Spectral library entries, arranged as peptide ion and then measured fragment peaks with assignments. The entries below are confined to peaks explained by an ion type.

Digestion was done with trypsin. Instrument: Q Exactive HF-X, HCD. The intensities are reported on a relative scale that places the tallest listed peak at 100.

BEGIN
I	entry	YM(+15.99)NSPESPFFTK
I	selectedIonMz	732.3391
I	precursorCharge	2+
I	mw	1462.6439
120.083   35 = imm(F)
129.104   43 = y1-H2O
136.078   73 = imm(Y)
147.115   23 = y1
247.111   16 = b2-CH4SO
248.164   22 = y2
311.110   61 = b2
425.155   14 = b3
484.193   10 = a4
512.186   16 = b4
639.358   34 = y5
700.339   11 = p-CH4SO++
726.392   25 = y6
952.490   100 = y8
1039.522   23 = y9
1136.541   11 = y10-NH3
1153.569   56 = y10
END
ID confidence: 99%

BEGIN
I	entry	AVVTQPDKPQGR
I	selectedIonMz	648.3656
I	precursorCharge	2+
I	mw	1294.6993
101.073   3 = imm(Q)
143.120   18 = a2
171.115   41 = b2
173.131   2 = internal VT-CO
175.121   2 = y1
183.115   4 = internal VT-H2O
201.126   9 = internal VT
212.106   2 = internal TQ-H2O
230.117   10 = internal TQ
232.144   2 = y2
244.134   1 = internal DK
270.184   25 = b3
311.175   5 = internal VTQ-H2O
329.187   6 = internal VTQ
341.187   6 = internal PDK
353.223   12 = b4-H2O
371.233   15 = b4
399.222   12 = y7++
454.246   6 = y8-H2O++
454.741   12 = y8-NH3++
457.257   17 = y4
481.283   6 = b5-H2O
499.292   5 = b5
513.777   19 = y9++
554.308   2 = y10-H2O++
554.801   3 = y10-NH3++
563.312   24 = y10++
585.354   33 = y5
612.848   2 = y11++
639.360   5 = p-H2O++
700.383   3 = y6
780.415   3 = y7-NH3
797.436   100 = y7
907.491   2 = y8-H2O
908.467   5 = y8-NH3
925.495   14 = y8
1009.528   2 = y9-NH3
1026.545   25 = y9
1125.618   8 = y10
END
ID confidence: 99%

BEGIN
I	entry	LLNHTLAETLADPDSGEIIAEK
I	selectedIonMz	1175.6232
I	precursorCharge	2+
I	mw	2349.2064
110.073   6 = imm(H)
129.104   5 = y1-H2O
130.088   4 = y1-NH3
147.115   10 = y1
227.178   5 = b2
252.112   4 = internal NH
258.148   7 = y2-H2O
276.159   11 = y2
347.197   34 = y3
450.287   18 = a4
460.282   28 = y4
478.283   18 = b4
486.190   12 = internal PDSGE
551.333   4 = a5
561.321   10 = b5-H2O
573.368   13 = y5
579.332   38 = b5
599.273   8 = internal PDSGEI
664.423   5 = a6
674.407   14 = b6-H2O
692.417   26 = b6
745.448   4 = b7-H2O
759.435   7 = y7
763.456   24 = b7
846.467   22 = y8
880.444   5 = b17-H2O++
889.446   8 = b17++
892.501   29 = b8
975.535   12 = b9-H2O
993.549   13 = b9
1005.513   9 = y19++
1058.550   100 = y10
1062.543   6 = y20++
1088.622   15 = b10-H2O
1106.635   14 = b10
1167.121   35 = p-NH3++
1173.578   22 = y11
1177.669   20 = b11
1244.616   24 = y12
1274.697   7 = b12-H2O
1292.700   50 = b12
1357.703   13 = y13
1458.745   16 = y14
1504.777   4 = b14
1587.801   11 = y15
1658.827   16 = y16
1771.931   9 = y17
1872.978   4 = y18
1873.956   6 = b18-NH3
END
ID confidence: 99%

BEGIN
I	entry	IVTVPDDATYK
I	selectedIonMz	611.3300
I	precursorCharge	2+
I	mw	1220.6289
129.104   25 = y1-H2O
130.088   4 = y1-NH3
136.077   6 = imm(Y)
147.115   11 = y1
173.131   18 = internal VT-CO
183.115   4 = internal VT-H2O
185.167   80 = a2
201.126   9 = internal VT
213.163   47 = b2
296.201   38 = b3-H2O
310.180   5 = y2
314.211   25 = b3
328.118   5 = internal PDD
395.271   11 = b4-H2O
399.157   5 = internal PDDA
405.193   17 = y7++
411.231   6 = y3
482.271   8 = y4
500.204   7 = internal PDDAT
597.295   9 = y5
663.268   4 = internal PDDATY
809.377   100 = y7
908.447   14 = y8
1009.496   53 = y9
END
ID confidence: 99%

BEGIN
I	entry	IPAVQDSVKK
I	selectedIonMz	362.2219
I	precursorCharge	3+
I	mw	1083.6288
101.072   7 = imm(Q)
129.104   69 = y1-H2O
130.088   15 = y1-NH3
147.115   25 = y1
183.151   7 = a2
211.147   5 = b2
231.161   16 = y4++
268.170   15 = internal PAV
275.212   17 = y2
324.526   100 = y9+++
343.701   5 = y6-H2O++
344.195   5 = y6-NH3++
374.280   6 = y3
396.228   8 = internal PAVQ
437.758   22 = y8++
461.314   17 = y4
477.775   4 = y9-NH3++
486.286   58 = y9++
511.256   11 = internal PAVQD
576.345   16 = y5
686.394   5 = y6-H2O
687.380   13 = y6-NH3
704.403   26 = y6
803.472   25 = y7
874.505   19 = y8
END
ID confidence: 99%

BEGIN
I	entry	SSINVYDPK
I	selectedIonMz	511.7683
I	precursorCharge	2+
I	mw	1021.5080
129.104   24 = y1-H2O
130.088   8 = y1-NH3
136.078   33 = imm(Y)
147.079   14 = a2
147.115   21 = y1
175.074   13 = b2
226.158   12 = y2-H2O
244.169   100 = y2
270.149   13 = b3-H2O
359.199   6 = y3
402.203   5 = b4
492.214   5 = internal NVYD
522.261   14 = y4
621.333   11 = y5
735.376   27 = y6
848.464   8 = y7
END
ID confidence: 99%